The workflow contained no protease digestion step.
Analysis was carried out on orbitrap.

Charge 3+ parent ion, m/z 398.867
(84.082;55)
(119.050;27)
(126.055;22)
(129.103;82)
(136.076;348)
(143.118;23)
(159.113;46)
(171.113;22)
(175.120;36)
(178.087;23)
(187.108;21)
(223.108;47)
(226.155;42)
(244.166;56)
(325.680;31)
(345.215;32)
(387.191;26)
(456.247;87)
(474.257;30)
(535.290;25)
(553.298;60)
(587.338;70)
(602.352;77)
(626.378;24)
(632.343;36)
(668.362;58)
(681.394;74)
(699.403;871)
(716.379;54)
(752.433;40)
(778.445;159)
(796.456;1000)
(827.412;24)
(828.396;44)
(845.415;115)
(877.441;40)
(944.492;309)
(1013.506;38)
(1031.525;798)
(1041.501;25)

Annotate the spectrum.
ion	m/z
y1	175.12
y4	587.34
y5	716.38
y6	845.42
y7	944.49
y8	1031.53
y6-H2O	827.41
y6-NH3	828.40
y8-H2O	1013.51
a2	223.11
immonium Y	136.08

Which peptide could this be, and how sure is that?
YSVEEQRQR
Conf.: 99%

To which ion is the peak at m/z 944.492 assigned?
The peak at m/z 944.492 is y7: the last 7 residues (VEEQRQR), charge 1+.

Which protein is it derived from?
Echinoderm microtubule-associated protein-like 2 (EML2, O95834), residues 91 to 99.

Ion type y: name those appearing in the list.
y1, y4, y5, y6, y7 and y8.